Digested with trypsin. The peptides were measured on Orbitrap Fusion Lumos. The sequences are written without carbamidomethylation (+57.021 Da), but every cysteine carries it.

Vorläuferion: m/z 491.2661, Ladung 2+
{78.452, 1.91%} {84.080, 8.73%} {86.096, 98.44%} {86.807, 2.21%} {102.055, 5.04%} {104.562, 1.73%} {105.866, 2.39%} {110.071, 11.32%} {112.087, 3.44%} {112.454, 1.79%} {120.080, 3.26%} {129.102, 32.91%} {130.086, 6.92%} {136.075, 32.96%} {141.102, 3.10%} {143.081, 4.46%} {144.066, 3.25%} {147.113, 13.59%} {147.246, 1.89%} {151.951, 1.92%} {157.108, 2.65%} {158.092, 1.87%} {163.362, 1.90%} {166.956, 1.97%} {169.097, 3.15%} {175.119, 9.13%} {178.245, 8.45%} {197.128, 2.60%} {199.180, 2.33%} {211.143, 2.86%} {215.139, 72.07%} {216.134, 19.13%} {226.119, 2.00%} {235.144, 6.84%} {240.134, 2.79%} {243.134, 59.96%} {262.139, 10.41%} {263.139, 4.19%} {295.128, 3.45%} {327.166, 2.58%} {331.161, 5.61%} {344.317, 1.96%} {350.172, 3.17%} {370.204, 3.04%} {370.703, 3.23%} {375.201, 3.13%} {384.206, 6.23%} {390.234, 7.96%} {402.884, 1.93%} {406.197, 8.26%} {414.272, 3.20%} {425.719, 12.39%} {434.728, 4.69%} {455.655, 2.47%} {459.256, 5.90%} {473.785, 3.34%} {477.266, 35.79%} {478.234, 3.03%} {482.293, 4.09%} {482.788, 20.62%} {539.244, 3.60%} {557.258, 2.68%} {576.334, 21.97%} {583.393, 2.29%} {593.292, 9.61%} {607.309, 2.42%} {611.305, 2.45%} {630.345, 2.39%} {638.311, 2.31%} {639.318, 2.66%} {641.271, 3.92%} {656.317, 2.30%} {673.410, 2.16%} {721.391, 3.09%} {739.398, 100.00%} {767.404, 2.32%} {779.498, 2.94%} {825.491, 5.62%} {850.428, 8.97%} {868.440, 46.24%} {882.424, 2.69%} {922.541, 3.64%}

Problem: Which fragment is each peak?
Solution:
m/z 84.080: imm. K-NH3
m/z 86.096: imm. L/I
m/z 102.055: imm. E
m/z 129.102: y1-H2O
m/z 130.086: y1-NH3
m/z 136.075: imm. Y
m/z 147.113: y1
m/z 215.139: a2
m/z 216.134: internal SK
m/z 235.144: internal YV-CO
m/z 243.134: b2
m/z 262.139: y2
m/z 263.139: internal YV
m/z 331.161: internal SKD
m/z 350.172: internal YVS
m/z 370.204: y6++
m/z 390.234: y3
m/z 406.197: b3
m/z 425.719: y7-H2O++
m/z 434.728: y7++
m/z 459.256: y4-H2O
m/z 477.266: y4
m/z 576.334: y5
m/z 721.391: y6-H2O
m/z 739.398: y6
m/z 850.428: y7-H2O
m/z 868.440: y7

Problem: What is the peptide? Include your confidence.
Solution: IEYVSKDK
Chance of being right: 0.99
Alternatives: n/a